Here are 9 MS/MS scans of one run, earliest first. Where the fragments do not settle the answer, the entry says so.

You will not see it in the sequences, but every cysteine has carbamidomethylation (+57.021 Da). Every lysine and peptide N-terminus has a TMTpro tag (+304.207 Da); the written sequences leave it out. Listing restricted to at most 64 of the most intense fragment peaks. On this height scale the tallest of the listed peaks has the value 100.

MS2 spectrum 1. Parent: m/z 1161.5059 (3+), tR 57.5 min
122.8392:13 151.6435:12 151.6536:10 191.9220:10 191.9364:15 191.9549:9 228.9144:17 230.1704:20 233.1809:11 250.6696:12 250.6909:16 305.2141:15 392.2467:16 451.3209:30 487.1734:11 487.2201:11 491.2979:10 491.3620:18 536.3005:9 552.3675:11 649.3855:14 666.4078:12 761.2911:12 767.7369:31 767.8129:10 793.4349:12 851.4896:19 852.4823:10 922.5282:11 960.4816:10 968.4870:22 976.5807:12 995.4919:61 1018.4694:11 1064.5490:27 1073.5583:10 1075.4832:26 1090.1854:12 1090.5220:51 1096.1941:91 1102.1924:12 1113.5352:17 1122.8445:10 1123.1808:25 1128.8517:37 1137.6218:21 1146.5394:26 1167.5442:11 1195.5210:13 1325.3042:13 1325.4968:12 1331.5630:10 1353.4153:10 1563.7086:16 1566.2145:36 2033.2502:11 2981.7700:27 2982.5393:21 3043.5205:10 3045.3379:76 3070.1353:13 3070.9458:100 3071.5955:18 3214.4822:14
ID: SGSLGSSN[+0.9840]GDS[+79.9663]DTEREVSDS[+79.9663]QAGQNTK, very likely, 90%
Mods: deamidation on N8, phosphorylation on S11 and phosphorylation on S20
Protein's organism: Mus musculus
Order not fixed by the main ion series: G2-S3, G5-S6, S7-N8, G9-D10, S11-Q21, G23-Q24
Ion assignments: tag ion (305.2141) | b1 (392.2467) | y1 (451.3209) | b3 (536.3005) | y2 (552.3675) | b4 (649.3855) | y3 (666.4078) | b6 (793.4349) | y5 (851.4896) | y6 (922.5282) | y15-98(2+) (968.4870) | b8 (995.4919) | precursor-98(3+) (1128.8517) | b10 (1167.5442) | y19-98(2+) (1195.5210)

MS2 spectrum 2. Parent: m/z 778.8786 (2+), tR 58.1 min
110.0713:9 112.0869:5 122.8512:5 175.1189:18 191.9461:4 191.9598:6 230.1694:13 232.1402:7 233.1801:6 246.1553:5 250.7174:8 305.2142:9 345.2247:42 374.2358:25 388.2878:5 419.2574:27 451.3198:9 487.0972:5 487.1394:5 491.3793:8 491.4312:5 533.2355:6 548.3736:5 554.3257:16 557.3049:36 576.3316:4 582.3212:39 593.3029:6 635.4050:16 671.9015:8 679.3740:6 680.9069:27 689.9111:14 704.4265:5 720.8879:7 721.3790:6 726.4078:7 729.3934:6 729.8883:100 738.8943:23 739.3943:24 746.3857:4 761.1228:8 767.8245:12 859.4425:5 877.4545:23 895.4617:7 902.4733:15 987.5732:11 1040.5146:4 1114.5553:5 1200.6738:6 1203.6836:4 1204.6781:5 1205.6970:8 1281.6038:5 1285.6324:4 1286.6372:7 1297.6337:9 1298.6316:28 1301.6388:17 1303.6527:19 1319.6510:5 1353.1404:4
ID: NYPPGS[+79.9663]PDLGR, near certain, 99%
Mods: phosphorylation on S6
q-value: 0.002
Protein's organism: Mus musculus
Cleavage: one end was not made by the enzyme
Order not fixed by the main ion series: P4-S6, P7-D8
Ion assignments: immonium R-17 (112.0869) | y1 (175.1189) | y2 (232.1402) | tag ion (305.2142) | y3 (345.2247) | b1 (419.2574) | a2 (554.3257) | y5 (557.3049) | b2 (582.3212) | b3 (679.3740) | precursor-98(2+) (729.8883) | y9-98 (877.4545) | b6-98 (902.4733) | y10-98 (1040.5146) | b8-98 (1114.5553)

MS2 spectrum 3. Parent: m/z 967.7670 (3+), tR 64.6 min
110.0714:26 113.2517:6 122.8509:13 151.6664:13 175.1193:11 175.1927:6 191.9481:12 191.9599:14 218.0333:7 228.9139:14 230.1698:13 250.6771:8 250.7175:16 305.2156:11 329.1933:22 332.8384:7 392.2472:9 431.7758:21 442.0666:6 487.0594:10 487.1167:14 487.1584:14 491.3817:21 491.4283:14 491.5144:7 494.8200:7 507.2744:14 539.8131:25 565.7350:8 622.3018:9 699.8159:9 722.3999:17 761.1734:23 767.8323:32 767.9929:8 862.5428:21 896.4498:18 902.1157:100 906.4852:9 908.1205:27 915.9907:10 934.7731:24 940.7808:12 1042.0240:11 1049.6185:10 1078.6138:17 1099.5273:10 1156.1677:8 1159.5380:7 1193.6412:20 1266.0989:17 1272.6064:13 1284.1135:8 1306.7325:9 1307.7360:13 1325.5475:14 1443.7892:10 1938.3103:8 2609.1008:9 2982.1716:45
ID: SDDS[+79.9663]SDEGS[+79.9663]LHIDTDTKPGR as its M+1 isotope, toss-up, 50%; alternatively SDDSS[+79.9663]DEGS[+79.9663]LHIDTDTKPGR as its M+1 isotope, toss-up, 40%; alternatively SDDS[+79.9663]S[+79.9663]DEGSLHIDTDTKPGR as its M+1 isotope, long shot, 5%
Protein's organism: Mus musculus
Ion assignments (best match): immonium H (110.0714) | y1 (175.1193) | tag ion (305.2156) | y3 (329.1933) | b1 (392.2472) | y5(2+) (431.7758) | b2 (507.2744) | y7(2+) (539.8131) | b3 (622.3018) | y10(2+) (722.3999) | y5 (862.5428) | y14-98(2+) (906.4852) | precursor-98(3+) (934.7731) | y7 (1078.6138) | y8 (1193.6412) | y9 (1306.7325) | y9 isotope (1307.7360) | y10 (1443.7892)

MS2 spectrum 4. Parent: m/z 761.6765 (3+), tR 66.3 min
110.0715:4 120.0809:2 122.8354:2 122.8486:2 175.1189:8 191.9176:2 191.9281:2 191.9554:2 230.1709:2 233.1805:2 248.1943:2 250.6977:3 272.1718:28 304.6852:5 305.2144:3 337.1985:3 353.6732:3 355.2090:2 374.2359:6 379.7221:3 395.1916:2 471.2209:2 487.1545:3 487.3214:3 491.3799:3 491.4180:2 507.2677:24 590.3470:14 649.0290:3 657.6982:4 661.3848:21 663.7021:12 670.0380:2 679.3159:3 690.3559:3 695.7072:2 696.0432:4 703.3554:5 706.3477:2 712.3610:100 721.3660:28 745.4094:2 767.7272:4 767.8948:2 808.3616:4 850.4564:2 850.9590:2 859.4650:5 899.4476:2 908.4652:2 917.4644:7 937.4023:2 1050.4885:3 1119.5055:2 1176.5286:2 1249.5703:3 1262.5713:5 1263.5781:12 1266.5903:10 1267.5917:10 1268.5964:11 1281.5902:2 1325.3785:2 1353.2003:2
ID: AVDAPPSSVTS[+79.9663]T[+79.9663]PRT[+79.9663]PR, long shot, 25%; alternatively AVDAPPSS[+79.9663]VTST[+79.9663]PRT[+79.9663]PR, long shot, 25%; alternatively AVDAPPS[+79.9663]SVTST[+79.9663]PRT[+79.9663]PR, long shot, 25%; alternatively AVDAPPSSVT[+79.9663]ST[+79.9663]PRT[+79.9663]PR, long shot, 10%
Protein's organism: Mus musculus
Ion assignments (best match): y1 (175.1189) | y2 (272.1718) | y5-98(2+) (304.6852) | tag ion (305.2144) | y5(2+) (353.6732) | y3-98 (355.2090) | y6-98(2+) (395.1916) | b3 (590.3470) | b4 (661.3848)

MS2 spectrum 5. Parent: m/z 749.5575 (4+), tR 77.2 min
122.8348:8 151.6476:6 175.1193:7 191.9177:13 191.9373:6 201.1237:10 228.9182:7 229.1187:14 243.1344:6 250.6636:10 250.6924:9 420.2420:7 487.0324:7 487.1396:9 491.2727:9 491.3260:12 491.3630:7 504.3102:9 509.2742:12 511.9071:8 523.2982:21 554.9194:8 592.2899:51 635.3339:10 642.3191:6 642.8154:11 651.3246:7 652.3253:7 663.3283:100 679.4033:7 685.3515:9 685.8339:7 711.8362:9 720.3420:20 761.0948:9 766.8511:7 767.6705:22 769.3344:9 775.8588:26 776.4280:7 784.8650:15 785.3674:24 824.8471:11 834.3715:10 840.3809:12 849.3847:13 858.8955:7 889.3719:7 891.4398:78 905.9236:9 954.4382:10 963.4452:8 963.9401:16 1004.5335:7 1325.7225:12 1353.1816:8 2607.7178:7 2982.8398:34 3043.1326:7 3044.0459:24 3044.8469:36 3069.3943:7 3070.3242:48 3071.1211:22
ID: DGDALDLEES[+79.9663]S[+79.9663]S[+79.9663]SEHAERPPGPR, toss-up, 40%; alternatively DGDALDLEES[+79.9663]S[+79.9663]SS[+79.9663]EHAERPPGPR, toss-up, 40%
Protein's organism: Mus musculus
Ion assignments (best match): y1 (175.1193) | b1 (420.2420) | y5 (523.2982) | b3 (592.2899) | a4 (635.3339) | y12-98(2+) (651.3246) | b4 (663.3283) | y6 (679.4033) | b6 (891.4398) | b7 (1004.5335)

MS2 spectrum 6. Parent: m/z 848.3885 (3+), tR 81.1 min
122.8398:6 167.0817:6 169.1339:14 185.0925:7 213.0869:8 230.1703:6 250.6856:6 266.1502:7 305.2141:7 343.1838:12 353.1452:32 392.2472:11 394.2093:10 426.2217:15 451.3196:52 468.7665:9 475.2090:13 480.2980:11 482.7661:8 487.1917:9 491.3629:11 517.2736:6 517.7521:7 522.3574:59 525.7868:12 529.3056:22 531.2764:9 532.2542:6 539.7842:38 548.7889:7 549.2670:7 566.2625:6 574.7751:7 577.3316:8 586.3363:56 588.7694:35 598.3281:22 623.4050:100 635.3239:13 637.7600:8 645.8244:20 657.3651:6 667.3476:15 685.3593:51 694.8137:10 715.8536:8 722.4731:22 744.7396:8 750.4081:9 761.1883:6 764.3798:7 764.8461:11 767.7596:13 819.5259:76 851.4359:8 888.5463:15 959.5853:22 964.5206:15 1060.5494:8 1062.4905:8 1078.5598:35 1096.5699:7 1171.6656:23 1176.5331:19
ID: SHSS[+79.9663]PS[+79.9663]LNPDAS[+79.9663]PVTAK, toss-up, 50%; alternatively SHS[+79.9663]SPS[+79.9663]LNPDAS[+79.9663]PVTAK, toss-up, 45%
Protein's organism: Mus musculus
Ion assignments (best match): int(PD-28) (185.0925) | int(PD) (213.0869) | tag ion (305.2141) | b4-98(2+) (343.1838) | b1 (392.2472) | y1 (451.3196) | b6-98(2+) (475.2090) | y7-98(2+) (480.2980) | y2 (522.3574) | b2 (529.3056) | y9-98(2+) (586.3363) | b8-98(2+) (588.7694) | b3-18 (598.3281) | y3 (623.4050) | y9(2+) (635.3239) | b8(2+) (637.7600) | b4-98 (685.3593) | b10-98(2+) (694.8137) | y4 (722.4731) | y5 (819.5259) | y6-98 (888.5463) | y7-98 (959.5853) | b7-98 (1062.4905) | y9-98 (1171.6656) | b8-98 (1176.5331)

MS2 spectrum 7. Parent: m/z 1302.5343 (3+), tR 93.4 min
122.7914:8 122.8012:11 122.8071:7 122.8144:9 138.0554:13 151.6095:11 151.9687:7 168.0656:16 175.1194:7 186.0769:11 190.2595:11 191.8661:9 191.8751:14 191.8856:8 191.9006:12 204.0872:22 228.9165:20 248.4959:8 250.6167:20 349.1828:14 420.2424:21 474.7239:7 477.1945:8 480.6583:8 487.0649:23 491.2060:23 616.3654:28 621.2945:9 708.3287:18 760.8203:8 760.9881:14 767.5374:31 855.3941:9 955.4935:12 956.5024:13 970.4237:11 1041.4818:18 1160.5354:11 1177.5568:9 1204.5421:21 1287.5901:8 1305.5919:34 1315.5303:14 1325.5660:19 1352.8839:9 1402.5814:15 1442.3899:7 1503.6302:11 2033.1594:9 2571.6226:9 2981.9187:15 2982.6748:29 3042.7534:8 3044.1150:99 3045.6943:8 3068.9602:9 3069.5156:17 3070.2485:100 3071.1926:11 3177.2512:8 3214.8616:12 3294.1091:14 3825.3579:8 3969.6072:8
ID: SFEDSGGGYTPDCS[+79.9663]SNENLTSSEEDFSSGQSSR as its M+1 isotope, toss-up, 40%; alternatively SFEDSGGGYTPDCSS[+79.9663]NENLTSSEEDFSSGQSSR as its M+1 isotope, long shot, 35%
Ion assignments (best match): y1 (175.1194) | y3 (349.1828) | y6 (621.2945) | y7 (708.3287) | y8 (855.3941) | y9 (970.4237) | b8 (1041.4818) | b9 (1204.5421) | b10-18 (1287.5901) | b10 (1305.5919) | y12 (1315.5303) | y13 (1402.5814) | y14 (1503.6302)

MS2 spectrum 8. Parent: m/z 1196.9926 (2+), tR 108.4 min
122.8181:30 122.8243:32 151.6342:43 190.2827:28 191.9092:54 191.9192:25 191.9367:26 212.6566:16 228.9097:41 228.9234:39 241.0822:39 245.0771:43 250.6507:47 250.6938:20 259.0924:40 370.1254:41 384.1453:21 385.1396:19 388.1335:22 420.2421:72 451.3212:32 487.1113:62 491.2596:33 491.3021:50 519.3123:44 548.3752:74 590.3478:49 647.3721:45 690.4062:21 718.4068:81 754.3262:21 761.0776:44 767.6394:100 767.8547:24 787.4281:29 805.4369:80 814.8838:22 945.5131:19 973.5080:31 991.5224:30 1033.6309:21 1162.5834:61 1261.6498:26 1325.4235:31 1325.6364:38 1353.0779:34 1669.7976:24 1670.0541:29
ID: DVAGASWGNVS[+79.9663]GEEEEEED, near certain, 99%
Mods: phosphorylation on S11
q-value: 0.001
Protein's organism: Mus musculus
Cleavage: one end was not made by the enzyme
Order not fixed by the main ion series: G8-N9, S11-D19
Ion assignments: y2-18 (245.0771) | int(EEE-18) (370.1254) | int(EEE) (388.1335) | b1 (420.2421) | b2 (519.3123) | b3 (590.3478) | b4 (647.3721) | b5 (718.4068) | b6-18 (787.4281) | b6 (805.4369) | b7-18 (973.5080) | b7 (991.5224) | b9 (1162.5834) | b10 (1261.6498)

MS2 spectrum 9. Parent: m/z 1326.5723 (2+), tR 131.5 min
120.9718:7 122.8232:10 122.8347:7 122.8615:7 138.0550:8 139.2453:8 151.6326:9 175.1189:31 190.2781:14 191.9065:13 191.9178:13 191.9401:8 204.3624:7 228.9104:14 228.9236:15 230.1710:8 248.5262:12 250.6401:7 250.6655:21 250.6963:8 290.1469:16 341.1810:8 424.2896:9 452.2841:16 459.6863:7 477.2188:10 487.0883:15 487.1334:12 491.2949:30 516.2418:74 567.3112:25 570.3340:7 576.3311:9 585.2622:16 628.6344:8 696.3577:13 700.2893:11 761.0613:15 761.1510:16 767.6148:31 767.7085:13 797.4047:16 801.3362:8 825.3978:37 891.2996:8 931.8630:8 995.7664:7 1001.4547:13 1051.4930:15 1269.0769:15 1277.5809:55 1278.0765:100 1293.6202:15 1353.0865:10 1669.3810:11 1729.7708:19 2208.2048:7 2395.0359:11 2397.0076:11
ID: FDEEPELEMESLTDS[+79.9663]PEDR, near certain, 99%
Mods: phosphorylation on S15
Protein's organism: Mus musculus
Cleavage: one end was not made by the enzyme
Order not fixed by the main ion series: P5-E6, L7-E8, M9-S15, P16-E17
Ion assignments: y1 (175.1189) | y2 (290.1469) | a1 (424.2896) | b1 (452.2841) | y4 (516.2418) | b2 (567.3112) | y5-98 (585.2622) | b3 (696.3577) | y6-98 (700.2893) | a4 (797.4047) | b4 (825.3978) | y9-98 (1001.4547) | b6 (1051.4930) | precursor-98(2+) (1277.5809) | precursor-98(2+) isotope (1278.0765) | b8 (1293.6202) | y15-98 (1729.7708)

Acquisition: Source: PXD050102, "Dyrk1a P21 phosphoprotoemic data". Organism of origin: Mus musculus. Recorded for this sample: material: whole brain; time: postnatal day 21; extract: phosphopeptide immunoaffinity enrichment. The peptides result from digestion with trypsin. Which instrument and fragmentation? Orbitrap Fusion and HCD.